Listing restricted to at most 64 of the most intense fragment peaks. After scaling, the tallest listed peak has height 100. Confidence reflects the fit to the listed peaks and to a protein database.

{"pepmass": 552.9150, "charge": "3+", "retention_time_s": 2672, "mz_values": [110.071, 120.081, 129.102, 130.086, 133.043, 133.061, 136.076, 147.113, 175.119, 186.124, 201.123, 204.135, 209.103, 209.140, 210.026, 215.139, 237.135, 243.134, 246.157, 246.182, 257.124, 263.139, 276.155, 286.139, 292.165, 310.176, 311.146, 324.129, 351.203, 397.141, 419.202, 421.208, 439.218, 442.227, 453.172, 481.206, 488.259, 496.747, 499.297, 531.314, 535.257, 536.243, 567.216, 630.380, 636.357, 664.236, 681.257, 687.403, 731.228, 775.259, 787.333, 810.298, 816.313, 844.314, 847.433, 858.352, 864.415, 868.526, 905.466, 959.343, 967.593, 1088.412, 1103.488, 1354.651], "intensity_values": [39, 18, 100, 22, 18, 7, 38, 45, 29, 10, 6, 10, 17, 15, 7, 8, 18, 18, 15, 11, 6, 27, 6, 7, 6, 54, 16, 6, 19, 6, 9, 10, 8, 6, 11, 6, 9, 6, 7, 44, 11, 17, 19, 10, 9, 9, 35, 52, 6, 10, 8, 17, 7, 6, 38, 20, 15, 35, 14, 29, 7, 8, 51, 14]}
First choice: AHDENNEC[Carbamidomethyl]GVGDIVK (prob. 99%)
Chemical formula: C66H105N21O27S; Mass error: +1.3 ppm; Matched intensity: 43%; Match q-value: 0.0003; Precursor neutral mass: 1655.723 Da
Assignments: y1-H2O (129.102), y7 (687.403), y1 (147.113), y5 (531.314), imm(H) (110.071), y8 (847.433), b6 (681.257), y1-NH3 (130.086), b5 (567.216), imm(C(cam)) (133.043), b2 (209.103), b7 (810.298), b4 (453.172), y2 (246.182), y6 (630.380), b6-NH3 (664.236), internal-GDI (286.139), b3 (324.129), b7-NH3^2 (397.141)

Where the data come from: Digestion of the proteins employed trypsin. MS/MS acquired on Orbitrap Exploris 480.